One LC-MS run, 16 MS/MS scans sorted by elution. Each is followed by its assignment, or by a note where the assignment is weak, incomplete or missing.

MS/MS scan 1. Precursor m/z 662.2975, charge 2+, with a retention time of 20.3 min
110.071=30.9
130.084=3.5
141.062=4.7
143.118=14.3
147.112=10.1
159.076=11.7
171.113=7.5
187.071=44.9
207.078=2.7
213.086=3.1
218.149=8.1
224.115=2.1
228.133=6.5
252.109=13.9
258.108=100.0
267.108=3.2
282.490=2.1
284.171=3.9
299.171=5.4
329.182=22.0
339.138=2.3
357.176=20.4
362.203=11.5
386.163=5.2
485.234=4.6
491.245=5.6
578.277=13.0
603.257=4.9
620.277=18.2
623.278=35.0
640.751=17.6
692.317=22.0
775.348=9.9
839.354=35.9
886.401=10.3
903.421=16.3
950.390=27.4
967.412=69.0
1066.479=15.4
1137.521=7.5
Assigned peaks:
y1 +K	147.112
y2 +A	218.149
y4 +GS	362.203
y5 +E	491.245
y6 +S	578.277
y7 +N	692.317
y8 +M[+15.9949]	839.354
y9 +Q	967.412
y10 +V	1066.479
y11 +A	1137.521
b2 +GE	187.071
b3 +A	258.108
b4 +V	357.176
b5 +Q	485.234
y1-17	130.084
y9-17	950.390
a2	159.076
a4	329.182
int(AV-28)	143.118
int(AV)	171.113
int(VQ)	228.133
int(AVQ)	299.171
Top candidate: GEAVQM[+15.9949]NSEGSAK (99%)
Formula: C51H86N16O23S

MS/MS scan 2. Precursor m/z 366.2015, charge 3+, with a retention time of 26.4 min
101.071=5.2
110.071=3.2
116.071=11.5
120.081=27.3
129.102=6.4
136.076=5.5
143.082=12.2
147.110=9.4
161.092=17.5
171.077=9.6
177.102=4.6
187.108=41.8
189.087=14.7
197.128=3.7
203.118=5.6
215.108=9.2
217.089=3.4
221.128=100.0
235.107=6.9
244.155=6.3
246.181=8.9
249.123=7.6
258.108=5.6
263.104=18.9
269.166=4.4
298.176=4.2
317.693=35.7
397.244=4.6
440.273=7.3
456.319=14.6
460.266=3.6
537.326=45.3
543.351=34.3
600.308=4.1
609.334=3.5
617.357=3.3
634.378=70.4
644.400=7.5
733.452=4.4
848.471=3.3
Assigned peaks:
y3 +HKR	440.273
y4 +P	537.326
y4^2	269.166
y5 +P	634.378
y5^2	317.693
y6 +V	733.452
y7 +D	848.471
b2 +TF	249.123
y5-17	617.357
a2	221.128
int(VP)	197.128
int(FD-28)	235.107
int(FD)	263.104
int(PPHK)	460.266
H immonium	110.071
F immonium	120.081
Top candidate: TFDVPPHKR (99%)
Formula: C50H77N15O13

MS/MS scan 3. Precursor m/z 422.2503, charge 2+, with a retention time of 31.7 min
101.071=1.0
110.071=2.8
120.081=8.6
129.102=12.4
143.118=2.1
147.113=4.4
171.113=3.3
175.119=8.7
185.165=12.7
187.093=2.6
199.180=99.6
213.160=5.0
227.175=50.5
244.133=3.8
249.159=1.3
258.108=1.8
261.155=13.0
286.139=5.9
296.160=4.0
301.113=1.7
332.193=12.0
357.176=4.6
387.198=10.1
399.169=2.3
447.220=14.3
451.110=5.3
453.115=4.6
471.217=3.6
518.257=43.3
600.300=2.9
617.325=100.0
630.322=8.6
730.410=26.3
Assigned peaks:
y1 +K	147.113
y2 +N	261.155
y3 +A	332.193
y4 +D	447.220
y5 +A	518.257
y6 +V	617.325
y7 +L	730.410
b2 +LL	227.175
y1-18	129.102
y6-17	600.300
a2	199.180
int(VA-28)	143.118
int(VA)	171.113
int(LV-28)	185.165
int(LV)	213.160
int(ADA)	258.108
int(VAD)	286.139
int(DAN)	301.113
int(VADA)	357.176
Top candidate: LLVADANK (99%)
Formula: C37H66N10O12

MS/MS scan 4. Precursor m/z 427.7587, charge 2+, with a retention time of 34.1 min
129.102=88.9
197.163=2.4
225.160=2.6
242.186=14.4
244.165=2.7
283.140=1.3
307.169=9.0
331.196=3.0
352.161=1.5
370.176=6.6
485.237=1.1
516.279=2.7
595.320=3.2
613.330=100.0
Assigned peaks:
y5	613.330
y5^2	307.169
b2 +KL	242.186
b5 +DTH	595.320
y1-18	129.102
b2-17	225.160
Top candidate: KLDTHIK (35%) or none of these (65%)

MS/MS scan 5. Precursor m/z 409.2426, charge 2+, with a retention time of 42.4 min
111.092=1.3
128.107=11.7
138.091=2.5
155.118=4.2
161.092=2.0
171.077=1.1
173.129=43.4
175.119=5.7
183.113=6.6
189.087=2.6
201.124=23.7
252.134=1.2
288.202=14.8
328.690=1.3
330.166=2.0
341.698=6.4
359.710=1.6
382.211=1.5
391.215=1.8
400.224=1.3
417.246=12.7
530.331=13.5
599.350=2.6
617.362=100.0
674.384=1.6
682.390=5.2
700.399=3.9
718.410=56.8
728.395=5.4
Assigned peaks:
y1 +R	175.119
y2 +L	288.202
y3 +E	417.246
y4 +L	530.331
y5 +S	617.362
y6 +T	718.410
y6^2	359.710
b2 +VT	201.124
y5-18	599.350
y6-18	700.399
b2-18	183.113
a2	173.129
int(TS-28)	161.092
int(TS-18)	171.077
int(TS)	189.087
int(SLE)	330.166
Top candidate: VTSLELR (50%) or VTSIELR (50%)
The sequence fits with Ile and with Leu.

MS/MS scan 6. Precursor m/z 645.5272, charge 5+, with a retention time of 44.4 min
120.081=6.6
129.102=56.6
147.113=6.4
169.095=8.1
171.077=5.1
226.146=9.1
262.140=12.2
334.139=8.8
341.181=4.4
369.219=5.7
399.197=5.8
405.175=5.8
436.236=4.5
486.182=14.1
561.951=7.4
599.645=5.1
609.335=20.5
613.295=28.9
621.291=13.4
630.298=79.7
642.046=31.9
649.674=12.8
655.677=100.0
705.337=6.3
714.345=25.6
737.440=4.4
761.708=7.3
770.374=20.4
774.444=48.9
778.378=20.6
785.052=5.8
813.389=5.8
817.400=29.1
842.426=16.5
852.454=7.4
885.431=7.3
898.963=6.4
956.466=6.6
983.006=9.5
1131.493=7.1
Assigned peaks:
y1 +K	147.113
y2 +D	262.140
y3 +H	399.197
y5 +PI	609.335
y6 +K	737.440
y6^2	369.219
y7 +D	852.454
y13^2	778.378
y14^2 +K	842.426
y14^3	561.951
y15^2 +I	898.963
y15^3	599.645
y17^2 +PA	983.006
y17^3	655.677
y21^3	785.052
y22^3 +P	817.400
b3 +KPD	341.181
b8^2	436.236
b12^2	630.298
b14^2 +PA	714.345
b18^2	956.466
y1-18	129.102
b12-18^2	621.291
b14-18^2	705.337
int(PA)	169.095
int(PADSD)	486.182
F immonium	120.081
Top candidate: KPDTGFKPADSDPAIKENAFNQDKPIHDK (98%)
Formula: C142H219N39O47

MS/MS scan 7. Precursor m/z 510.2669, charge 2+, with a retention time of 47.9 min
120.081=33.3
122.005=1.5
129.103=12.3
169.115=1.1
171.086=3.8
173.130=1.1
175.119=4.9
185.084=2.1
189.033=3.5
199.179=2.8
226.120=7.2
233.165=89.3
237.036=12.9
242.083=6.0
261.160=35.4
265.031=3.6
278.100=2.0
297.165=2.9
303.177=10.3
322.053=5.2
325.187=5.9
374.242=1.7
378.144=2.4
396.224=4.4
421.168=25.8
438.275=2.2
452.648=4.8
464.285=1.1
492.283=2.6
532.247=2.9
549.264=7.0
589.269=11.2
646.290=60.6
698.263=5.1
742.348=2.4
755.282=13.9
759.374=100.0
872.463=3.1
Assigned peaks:
y1 +R	175.119
y3 +AG	303.177
y5 +ND	532.247
y6 +G	589.269
y7 +G	646.290
y8 +L	759.374
y9 +I	872.463
b2 +FI	261.160
b3 +L	374.242
y8-17	742.348
a2	233.165
F immonium	120.081
Top candidate: FILGGNDAGR (99%)
Formula: C44H70N14O14

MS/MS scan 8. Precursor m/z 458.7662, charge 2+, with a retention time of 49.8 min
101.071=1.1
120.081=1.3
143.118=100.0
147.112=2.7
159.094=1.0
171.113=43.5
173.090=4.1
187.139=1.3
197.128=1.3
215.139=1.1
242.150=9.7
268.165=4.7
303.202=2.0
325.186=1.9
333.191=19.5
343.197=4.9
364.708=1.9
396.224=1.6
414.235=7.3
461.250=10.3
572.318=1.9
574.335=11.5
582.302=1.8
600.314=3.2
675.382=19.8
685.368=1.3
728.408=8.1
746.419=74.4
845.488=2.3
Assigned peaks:
y1 +K	147.112
y2 +W	333.191
y3 +Q	461.250
y4 +I	574.335
y5 +T	675.382
y6 +A	746.419
y7 +V	845.488
b2 +AV	171.113
b3 +A	242.150
b4 +T	343.197
y6-18	728.408
y6-18^2	364.708
b4-18	325.186
a2	143.118
int(AT)	173.090
int(TI-18)	197.128
int(TI)	215.139
int(ATIQ)	414.235
Q immonium	101.071
W immonium	159.094
Top candidate: AVATIQWK (99%)
Formula: C43H69N11O11

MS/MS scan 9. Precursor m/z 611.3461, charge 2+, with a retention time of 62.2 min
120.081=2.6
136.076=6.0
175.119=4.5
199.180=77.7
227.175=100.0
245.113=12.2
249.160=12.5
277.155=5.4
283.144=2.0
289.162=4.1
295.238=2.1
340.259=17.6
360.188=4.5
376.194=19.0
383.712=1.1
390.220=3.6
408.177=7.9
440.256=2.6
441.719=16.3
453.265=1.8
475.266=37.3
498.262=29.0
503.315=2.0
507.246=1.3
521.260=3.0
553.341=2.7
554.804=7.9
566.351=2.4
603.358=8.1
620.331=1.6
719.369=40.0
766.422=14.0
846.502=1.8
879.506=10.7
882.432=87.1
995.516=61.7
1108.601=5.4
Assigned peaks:
y6	719.369
y6^2	360.188
y7 +Y	882.432
y7^2	441.719
y8 +I	995.516
y8^2	498.262
y9 +L	1108.601
y9^2	554.804
b2 +IL	227.175
b3 +I	340.259
b4 +Y	503.315
a2	199.180
int(IY-28)	249.160
int(IY)	277.155
Y immonium	136.076
Top candidate: ILIYNPM[+15.9949]LTK (35%) or none of these (65%)

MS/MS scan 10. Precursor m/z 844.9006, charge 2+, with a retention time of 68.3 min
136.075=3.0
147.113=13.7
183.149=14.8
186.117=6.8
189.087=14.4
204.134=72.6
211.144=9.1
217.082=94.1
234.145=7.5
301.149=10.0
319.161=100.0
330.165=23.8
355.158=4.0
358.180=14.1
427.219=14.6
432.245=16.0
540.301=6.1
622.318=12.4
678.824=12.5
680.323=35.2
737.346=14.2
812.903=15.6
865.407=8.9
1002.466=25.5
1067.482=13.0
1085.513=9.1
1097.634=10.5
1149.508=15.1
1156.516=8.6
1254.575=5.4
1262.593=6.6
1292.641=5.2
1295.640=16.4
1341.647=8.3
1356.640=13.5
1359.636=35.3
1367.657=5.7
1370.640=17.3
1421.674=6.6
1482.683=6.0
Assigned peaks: -
Top candidate: not identified

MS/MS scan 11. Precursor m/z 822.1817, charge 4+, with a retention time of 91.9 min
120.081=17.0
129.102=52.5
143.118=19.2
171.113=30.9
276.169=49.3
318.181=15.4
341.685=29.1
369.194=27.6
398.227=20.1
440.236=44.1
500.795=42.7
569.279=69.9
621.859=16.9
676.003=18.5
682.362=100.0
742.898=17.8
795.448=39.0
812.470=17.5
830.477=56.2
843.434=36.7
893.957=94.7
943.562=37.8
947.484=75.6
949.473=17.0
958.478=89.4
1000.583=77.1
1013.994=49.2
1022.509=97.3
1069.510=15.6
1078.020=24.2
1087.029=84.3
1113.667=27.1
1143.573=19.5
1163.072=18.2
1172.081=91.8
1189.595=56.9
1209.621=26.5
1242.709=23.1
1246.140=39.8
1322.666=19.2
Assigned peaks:
y4	440.236
y5 +E	569.279
y6 +L	682.362
y6^2	341.685
y7 +I	795.448
y7^2	398.227
y11	1209.621
y13^2 +FK	742.898
y15^2 +SN	843.434
y16^2 +T	893.957
y17^2 +E	958.478
y18^2 +Q	1022.509
y19^2 +E	1087.029
y20^2 +L	1143.573
y21^2 +G	1172.081
y24^2 +STI	1322.666
y26^3 +PV	947.484
b2 +VA	171.113
b3 +F	318.181
b8	830.477
b9 +I	943.562
b10 +G	1000.583
b10^2	500.795
b11 +L	1113.667
b12 +E	1242.709
b12^2	621.859
b22^2	1189.595
b23^2 +I	1246.140
y17-18^2	949.473
y18-17^2	1013.994
y19-18^2	1078.020
y21-18^2	1163.072
b8-18	812.470
a2	143.118
int(FK)	276.169
F immonium	120.081
Top candidate: VAFKPVSTIGLEQETSNFKGEDIILEAHGR (99%)
Formula: C146H233N39O47

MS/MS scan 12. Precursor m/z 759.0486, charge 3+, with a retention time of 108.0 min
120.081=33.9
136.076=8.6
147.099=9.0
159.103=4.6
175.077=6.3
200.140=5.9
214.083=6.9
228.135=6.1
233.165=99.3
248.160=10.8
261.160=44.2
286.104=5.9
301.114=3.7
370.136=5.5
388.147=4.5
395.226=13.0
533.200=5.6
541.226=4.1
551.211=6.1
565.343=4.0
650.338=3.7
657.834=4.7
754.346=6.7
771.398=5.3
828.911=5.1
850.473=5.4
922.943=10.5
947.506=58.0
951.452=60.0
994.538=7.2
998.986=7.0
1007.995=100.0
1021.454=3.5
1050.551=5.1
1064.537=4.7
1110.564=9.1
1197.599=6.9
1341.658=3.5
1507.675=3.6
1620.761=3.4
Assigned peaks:
y2 +TK	248.160
y3 +F	395.226
y9	994.538
y13^2	771.398
y14^2 +D	828.911
y16^2 +GM	922.943
y17^2 +G	951.452
y18^2 +L	1007.995
y19^2 +I	1064.537
b2 +FI	261.160
y18-18^2	998.986
a2	233.165
int(LGG)	228.135
F immonium	120.081
Y immonium	136.076
Top candidate: FILGGMDNNRYPAFNGIFTK (99%)
Formula: C105H155N27O28S

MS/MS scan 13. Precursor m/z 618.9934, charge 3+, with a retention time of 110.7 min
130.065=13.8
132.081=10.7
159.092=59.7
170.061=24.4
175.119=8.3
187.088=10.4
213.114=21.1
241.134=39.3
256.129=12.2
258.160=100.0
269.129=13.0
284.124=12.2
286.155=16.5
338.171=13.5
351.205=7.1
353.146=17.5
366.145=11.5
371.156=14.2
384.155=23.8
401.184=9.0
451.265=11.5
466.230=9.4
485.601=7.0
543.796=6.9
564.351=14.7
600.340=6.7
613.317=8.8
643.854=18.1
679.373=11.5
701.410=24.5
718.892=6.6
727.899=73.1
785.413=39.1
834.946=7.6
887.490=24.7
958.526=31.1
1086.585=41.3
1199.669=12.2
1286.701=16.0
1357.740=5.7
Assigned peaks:
y1 +R	175.119
y3 +LY	451.265
y4 +L	564.351
y5 +H	701.410
y5^2	351.205
y6 +W	887.490
y7 +A	958.526
y8 +Q	1086.585
y8^2	543.796
y9 +I	1199.669
y9^2	600.340
y10 +S	1286.701
y10^2	643.854
y11 +A	1357.740
y11^2	679.373
y12^2 +P	727.899
y12^3	485.601
y13^2 +D	785.413
y14^2 +V	834.946
b2 +WV	286.155
b3 +D	401.184
y12-18^2	718.892
a2	258.160
prec-17^3	613.317
int(PAS)	256.129
int(DPA)	284.124
int(DPAS)	371.156
W immonium	159.092
Top candidate: WVDPASIQAWHLLYR (99%)
Formula: C89H127N23O21

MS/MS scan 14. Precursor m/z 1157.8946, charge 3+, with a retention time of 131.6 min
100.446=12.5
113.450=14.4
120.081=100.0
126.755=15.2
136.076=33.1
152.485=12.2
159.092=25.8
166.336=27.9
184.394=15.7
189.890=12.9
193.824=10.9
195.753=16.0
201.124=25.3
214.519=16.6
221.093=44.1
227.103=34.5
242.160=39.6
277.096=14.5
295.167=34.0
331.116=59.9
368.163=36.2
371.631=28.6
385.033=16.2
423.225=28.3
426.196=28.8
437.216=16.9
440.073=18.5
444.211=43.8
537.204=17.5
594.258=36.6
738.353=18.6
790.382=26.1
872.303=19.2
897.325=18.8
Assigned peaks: -
Top candidate: no peptide assigned

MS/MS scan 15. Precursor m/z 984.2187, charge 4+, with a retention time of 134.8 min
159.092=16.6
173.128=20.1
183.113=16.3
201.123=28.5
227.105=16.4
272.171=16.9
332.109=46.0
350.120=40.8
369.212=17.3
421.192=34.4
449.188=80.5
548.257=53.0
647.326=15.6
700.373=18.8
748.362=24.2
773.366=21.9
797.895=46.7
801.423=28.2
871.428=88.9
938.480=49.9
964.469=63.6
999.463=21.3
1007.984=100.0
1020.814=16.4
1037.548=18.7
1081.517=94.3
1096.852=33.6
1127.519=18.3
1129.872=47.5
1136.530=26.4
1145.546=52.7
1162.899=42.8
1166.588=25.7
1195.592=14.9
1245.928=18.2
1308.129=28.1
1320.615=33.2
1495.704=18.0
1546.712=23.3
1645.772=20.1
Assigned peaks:
y2 +PR	272.171
y6	700.373
y7 +T	801.423
y8 +H	938.480
y9 +V	1037.548
y10 +E	1166.588
y31^3	1195.592
b2 +VT	201.123
b3 +C[+45.9877]	350.120
b4 +V	449.188
b5 +V	548.257
b6 +V	647.326
b2-18	183.113
b3-18	332.109
a2	173.128
a4	421.192
W immonium	159.092
Top candidate: VTC[+45.9877]VVVDVSEEEPDVQFSWFVNNVEVHTAQTQPR (90%)
Formula: C172H261N45O57S2

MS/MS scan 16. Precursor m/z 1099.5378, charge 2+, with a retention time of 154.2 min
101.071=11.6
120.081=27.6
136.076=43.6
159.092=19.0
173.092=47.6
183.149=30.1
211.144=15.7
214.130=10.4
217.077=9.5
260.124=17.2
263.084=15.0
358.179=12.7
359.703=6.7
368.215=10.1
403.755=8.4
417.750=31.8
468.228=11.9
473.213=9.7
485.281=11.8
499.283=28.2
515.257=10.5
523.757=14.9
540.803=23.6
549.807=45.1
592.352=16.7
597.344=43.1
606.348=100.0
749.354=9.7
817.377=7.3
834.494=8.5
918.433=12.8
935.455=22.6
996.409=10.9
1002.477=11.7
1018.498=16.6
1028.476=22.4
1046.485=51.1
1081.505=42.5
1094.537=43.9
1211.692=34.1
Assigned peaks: -
Top candidate: none found

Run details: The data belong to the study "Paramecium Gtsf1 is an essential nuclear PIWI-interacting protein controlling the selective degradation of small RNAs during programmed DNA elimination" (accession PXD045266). Material from Paramecium triaurelia was analysed. The sample: strain: 51; material: whole cells; time: about 1.5 h before onset of autogamy; extract: anti-FLAG immunoprecipitation. The digest was prepared with trypsin. Instrument: LTQ Orbitrap Elite.